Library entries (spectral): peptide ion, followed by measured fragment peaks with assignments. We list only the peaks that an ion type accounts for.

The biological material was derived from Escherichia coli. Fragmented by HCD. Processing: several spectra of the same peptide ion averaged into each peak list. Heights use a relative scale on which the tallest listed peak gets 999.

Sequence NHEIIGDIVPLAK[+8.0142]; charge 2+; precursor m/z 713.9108
102.055 164 imm E
110.071 722 imm H
137.116 482 y1-H2O
155.127 290 y1
208.153 110 y2-H2O
224.114 86 a2
226.163 579 y2
235.082 725 b2-NH3
252.108 999 b2
282.180 285 internal-PLA
339.247 122 y3
363.140 122 b3-H2O
364.124 291 b3-NH3
381.151 755 b3
385.207 74 internal-GDIV
436.300 904 y4
477.208 123 b4-NH3
494.235 277 b4
535.368 57 y5
607.318 99 b5
762.340 77 b7-NH3
779.365 206 b7
892.449 97 b8
Estimated confidence: 0.99

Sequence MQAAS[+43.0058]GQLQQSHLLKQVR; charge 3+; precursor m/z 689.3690
175.120 369 y1
232.112 70 a2
243.080 406 b2-NH3
260.107 999 b2
271.141 68 internal-QAA
273.119 201 internal-AAS[+43.0058]
274.188 149 y2
331.145 506 b3
344.159 79 internal-QQS
402.188 53 b4
402.245 275 y3
457.242 63 internal-LQQS
530.344 92 y4
610.350 79 y10-NH3++
643.427 129 y5
675.405 169 y11++
730.920 60 y12-NH3++
756.512 93 y6
767.943 246 y13++
824.453 113 y14-NH3++
859.973 106 y15-NH3++
868.477 72 y15++
893.572 84 y7
895.485 198 y16-NH3++
904.003 227 y16++
980.606 146 y8
1108.668 166 y9
1236.709 139 y10
1349.807 75 y11
Estimated confidence: 0.99